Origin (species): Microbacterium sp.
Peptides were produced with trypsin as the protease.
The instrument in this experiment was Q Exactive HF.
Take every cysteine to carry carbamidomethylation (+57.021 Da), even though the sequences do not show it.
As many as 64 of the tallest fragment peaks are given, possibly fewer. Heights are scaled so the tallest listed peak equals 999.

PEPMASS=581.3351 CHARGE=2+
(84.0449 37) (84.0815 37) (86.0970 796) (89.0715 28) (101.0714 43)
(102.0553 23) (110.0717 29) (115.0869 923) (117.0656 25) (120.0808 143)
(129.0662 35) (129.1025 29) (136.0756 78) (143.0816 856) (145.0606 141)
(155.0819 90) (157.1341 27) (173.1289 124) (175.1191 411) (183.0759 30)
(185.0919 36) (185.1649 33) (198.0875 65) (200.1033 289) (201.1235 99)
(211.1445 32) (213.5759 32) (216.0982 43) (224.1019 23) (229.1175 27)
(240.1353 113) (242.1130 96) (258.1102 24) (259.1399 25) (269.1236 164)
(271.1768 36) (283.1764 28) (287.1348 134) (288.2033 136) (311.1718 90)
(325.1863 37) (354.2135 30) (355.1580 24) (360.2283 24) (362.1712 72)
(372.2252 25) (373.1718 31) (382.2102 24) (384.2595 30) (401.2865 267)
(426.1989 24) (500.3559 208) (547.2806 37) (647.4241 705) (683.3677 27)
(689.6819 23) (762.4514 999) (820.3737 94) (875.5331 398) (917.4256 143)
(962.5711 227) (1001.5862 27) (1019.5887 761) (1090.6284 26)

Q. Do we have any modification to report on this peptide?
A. Modifications to report: none.

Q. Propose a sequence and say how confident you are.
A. AAGSLDFVLIR
Confidence in the match: confident

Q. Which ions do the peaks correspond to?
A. 175.1191 [y1], 288.2033 [y2], 401.2865 [y3], 500.3559 [y4], 647.4241 [y5], 762.4514 [y6], 875.5331 [y7], 962.5711 [y8], 1019.5887 [y9], 1090.6284 [y10], 143.0816 [b2], 200.1033 [b3], 287.1348 [b4], 271.1768 [y2-17], 384.2595 [y3-17], 1001.5862 [y9-18], 269.1236 [b4-18], 382.2102 [b5-18], 115.0869 [a2], 259.1399 [a4], 101.0714 [internal-AG-28], 117.0656 [internal-GS-28], 129.0662 [internal-AG], 145.0606 [internal-GS], 173.1289 [internal-SL-28], 198.0875 [internal-AGS-18], 201.1235 [internal-SL], 216.0982 [internal-AGS], 229.1175 [internal-LD], 360.2283 [internal-FVL], 362.1712 [internal-DFV], 373.1718 [internal-GSLD], 86.0970 [immonium L/I], 120.0808 [immonium F]

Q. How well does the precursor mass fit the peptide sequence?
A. The deviation from the calculated m/z of 581.3350 is +0.2 ppm.

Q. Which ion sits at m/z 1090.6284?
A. You are looking at y10 at m/z 1090.6284, which corresponds to the last 10 residues (AGSLDFVLIR), charge 1+.